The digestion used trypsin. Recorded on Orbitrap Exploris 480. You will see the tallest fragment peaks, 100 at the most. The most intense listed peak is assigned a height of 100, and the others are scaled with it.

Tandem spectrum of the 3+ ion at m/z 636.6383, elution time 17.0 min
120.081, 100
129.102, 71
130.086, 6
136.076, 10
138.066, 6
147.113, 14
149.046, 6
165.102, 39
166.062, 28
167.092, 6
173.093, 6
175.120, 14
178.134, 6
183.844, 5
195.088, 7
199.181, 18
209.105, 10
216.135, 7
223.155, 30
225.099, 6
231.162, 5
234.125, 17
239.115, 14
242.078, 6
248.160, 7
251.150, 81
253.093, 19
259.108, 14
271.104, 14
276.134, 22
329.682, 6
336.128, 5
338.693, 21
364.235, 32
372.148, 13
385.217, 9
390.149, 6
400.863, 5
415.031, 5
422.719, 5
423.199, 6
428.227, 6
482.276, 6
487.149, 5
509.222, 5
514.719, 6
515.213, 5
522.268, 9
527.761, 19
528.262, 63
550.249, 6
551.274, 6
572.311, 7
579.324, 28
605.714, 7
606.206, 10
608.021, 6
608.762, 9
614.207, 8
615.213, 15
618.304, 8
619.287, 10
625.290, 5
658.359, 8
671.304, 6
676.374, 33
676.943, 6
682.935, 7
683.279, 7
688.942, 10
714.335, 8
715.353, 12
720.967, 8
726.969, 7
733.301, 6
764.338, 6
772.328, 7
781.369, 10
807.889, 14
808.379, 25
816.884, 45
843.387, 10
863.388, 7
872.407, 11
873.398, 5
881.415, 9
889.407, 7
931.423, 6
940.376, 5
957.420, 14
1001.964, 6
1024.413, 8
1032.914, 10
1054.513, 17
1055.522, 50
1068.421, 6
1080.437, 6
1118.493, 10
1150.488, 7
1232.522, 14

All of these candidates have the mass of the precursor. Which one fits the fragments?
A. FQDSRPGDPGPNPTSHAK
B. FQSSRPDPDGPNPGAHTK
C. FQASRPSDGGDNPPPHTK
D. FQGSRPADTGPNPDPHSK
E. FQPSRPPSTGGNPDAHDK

Chosen: C (FQASRPSDGGDNPPPHTK).

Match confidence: almost certain
Interpreted peaks: immonium F at 120.081, y1-H2O at 129.102, y1-NH3 at 130.086, y1 at 147.113, y2 at 248.160, b2-NH3 at 259.108, b2 at 276.134, y6-H2O^2 at 329.682, y6^2 at 338.693, y3 at 385.217, internal SRPS at 428.227, y4 at 482.276, y5 at 579.324, y6-H2O at 658.359, y6 at 676.374, y15^2 at 781.369, y16-H2O^2 at 807.889, y16-NH3^2 at 808.379, y16^2 at 816.884, b8-NH3 at 872.407, b17^2 at 881.415, b8 at 889.407, b11 at 1118.493, b12 at 1232.522